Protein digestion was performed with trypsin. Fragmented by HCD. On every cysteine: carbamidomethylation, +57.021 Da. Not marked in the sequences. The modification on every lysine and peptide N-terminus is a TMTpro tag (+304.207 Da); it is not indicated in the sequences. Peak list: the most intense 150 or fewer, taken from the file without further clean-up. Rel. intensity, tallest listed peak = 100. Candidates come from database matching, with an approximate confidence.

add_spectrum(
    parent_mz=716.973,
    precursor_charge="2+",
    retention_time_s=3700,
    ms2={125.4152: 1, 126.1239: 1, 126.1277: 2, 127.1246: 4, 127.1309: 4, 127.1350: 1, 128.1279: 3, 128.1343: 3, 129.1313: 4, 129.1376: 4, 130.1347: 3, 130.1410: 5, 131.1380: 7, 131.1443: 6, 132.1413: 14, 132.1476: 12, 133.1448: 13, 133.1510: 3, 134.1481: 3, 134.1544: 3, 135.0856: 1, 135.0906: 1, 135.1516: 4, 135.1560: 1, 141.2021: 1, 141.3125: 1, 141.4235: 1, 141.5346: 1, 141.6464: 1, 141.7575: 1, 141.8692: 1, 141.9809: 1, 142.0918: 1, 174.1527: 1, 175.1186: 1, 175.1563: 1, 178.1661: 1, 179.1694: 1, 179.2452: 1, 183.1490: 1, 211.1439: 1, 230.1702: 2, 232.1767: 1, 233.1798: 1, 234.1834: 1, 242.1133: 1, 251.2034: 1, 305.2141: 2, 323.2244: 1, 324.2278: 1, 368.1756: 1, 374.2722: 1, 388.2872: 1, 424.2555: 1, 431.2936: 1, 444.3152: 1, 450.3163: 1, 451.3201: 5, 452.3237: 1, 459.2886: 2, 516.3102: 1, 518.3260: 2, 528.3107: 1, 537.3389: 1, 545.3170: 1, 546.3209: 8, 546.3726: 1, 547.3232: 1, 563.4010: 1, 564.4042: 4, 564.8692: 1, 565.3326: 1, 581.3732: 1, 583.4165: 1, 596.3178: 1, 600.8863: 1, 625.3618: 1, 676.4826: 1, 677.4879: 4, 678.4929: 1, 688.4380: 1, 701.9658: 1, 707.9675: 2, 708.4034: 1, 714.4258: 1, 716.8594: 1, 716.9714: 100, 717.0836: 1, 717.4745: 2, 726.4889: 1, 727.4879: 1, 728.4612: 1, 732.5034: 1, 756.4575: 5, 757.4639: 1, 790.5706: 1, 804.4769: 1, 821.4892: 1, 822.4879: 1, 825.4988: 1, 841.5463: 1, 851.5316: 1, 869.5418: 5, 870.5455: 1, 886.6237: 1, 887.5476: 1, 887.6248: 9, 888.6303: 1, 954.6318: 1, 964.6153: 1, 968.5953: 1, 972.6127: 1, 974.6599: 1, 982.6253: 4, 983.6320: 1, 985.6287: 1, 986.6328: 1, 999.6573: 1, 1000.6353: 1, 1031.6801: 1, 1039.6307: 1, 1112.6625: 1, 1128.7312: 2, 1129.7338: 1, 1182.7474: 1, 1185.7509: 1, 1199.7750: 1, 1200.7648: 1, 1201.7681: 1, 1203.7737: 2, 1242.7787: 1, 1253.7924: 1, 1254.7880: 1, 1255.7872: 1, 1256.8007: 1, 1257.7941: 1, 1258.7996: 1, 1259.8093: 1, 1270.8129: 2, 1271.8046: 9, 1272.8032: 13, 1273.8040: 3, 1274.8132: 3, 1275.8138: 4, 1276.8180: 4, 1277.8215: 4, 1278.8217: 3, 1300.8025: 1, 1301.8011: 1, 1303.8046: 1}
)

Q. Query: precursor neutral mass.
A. 1431.931 Da, which is the difference m/z − 1.00728 multiplied by 2.

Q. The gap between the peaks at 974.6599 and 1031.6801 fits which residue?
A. The gap equals 57.0202 and corresponds to glycine (G), which has a residue mass of 57.0215.

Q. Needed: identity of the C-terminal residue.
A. K = lysine.

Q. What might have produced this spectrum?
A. {"PGSPIILK": "confident"}

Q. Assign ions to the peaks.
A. y1 = 451.3201, y2 = 564.4042, y3 = 677.4879, y4 = 790.5706, y5 = 887.6248, y5++ = 444.3152, y6 = 974.6599, y7 = 1031.6801, b2 = 459.2886, b3 = 546.3209, b5 = 756.4575, b6 = 869.5418, b7 = 982.6253, b3-H2O = 528.3107, b4-H2O = 625.3618, b6-H2O = 851.5316, b7-H2O = 964.6153, a1 = 374.2722, a2 = 431.2936, a3 = 518.3260, a5 = 728.4612, a6 = 841.5463, a7 = 954.6318, precursor-H2O++ = 707.9675, precursor++ = 716.9714, PI-CO internal = 183.1490, PI internal = 211.1439, GSP internal = 242.1133, PII internal = 324.2278, intact tag = 305.2141, reporter ion = 126.1239, reporter ion = 126.1277, reporter ion = 127.1246, reporter ion = 127.1309, reporter ion = 127.1350, reporter ion = 128.1279, reporter ion = 128.1343, reporter ion = 129.1313, reporter ion = 129.1376, reporter ion = 130.1347, reporter ion = 130.1410, reporter ion = 131.1380, reporter ion = 131.1443, reporter ion = 132.1413, reporter ion = 132.1476, reporter ion = 133.1448, reporter ion = 133.1510, reporter ion = 134.1481, reporter ion = 134.1544, reporter ion = 135.1516, reporter ion = 135.1560, y1 13C = 452.3237, b3 13C = 547.3232, y3 13C = 678.4929, precursor++ 13C = 717.4745, b5 13C = 757.4639, b6 13C = 870.5455, y5 13C = 888.6303, b7 13C = 983.6320

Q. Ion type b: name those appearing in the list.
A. b2, b3, b5, b6 and b7.

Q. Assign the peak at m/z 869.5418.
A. m/z: 869.5418 | Ion: b6 | Description: the first 6 residues (PGSPII), charge 1+

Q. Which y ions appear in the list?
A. y1, y2, y3, y4, y5, y6 and y7.

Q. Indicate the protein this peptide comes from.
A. Plexin-A2 (Plxna2, P70207), residues 1158 to 1165.